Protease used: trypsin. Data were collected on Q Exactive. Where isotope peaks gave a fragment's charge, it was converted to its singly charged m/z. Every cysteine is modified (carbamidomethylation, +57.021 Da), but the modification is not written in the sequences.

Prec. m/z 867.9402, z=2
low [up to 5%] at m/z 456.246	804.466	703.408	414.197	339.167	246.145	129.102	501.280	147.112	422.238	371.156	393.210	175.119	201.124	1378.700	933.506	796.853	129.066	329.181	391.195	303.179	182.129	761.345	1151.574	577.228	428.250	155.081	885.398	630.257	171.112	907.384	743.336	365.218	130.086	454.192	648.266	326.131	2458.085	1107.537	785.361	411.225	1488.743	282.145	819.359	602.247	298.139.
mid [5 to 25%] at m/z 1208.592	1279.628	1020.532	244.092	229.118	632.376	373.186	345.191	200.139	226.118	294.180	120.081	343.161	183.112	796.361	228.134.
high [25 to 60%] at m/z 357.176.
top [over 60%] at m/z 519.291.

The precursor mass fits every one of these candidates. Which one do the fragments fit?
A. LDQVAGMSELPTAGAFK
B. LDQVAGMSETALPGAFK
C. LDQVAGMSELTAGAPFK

B fits best.

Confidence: high
Peak identities: 120.081 [imm F], 129.066 [int. AG], 129.102 [y1-18], 130.086 [y1-17], 147.112 [y1], 155.081 [int. PG], 171.112 [int. VA], 200.139 [int. QV-28], 201.124 [a2], 226.118 [int. PGA], 228.134 [int. QV], 229.118 [b2], 244.092 [int. DQ], 294.180 [y2], 329.181 [a3], 339.167 [b3-18], 343.161 [int. DQV], 357.176 [b3], 365.218 [y3], 373.186 [int. PGAF], 414.197 [int. DQVA], 422.238 [y4], 428.250 [a4], 456.246 [b4], 519.291 [y5], 632.376 [y6], 703.408 [y7], 804.466 [y8], 933.506 [y9], 1020.532 [y10], 1151.574 [y11], 1208.592 [y12], 1279.628 [y13], 1378.700 [y14], 1488.743 [y15-18]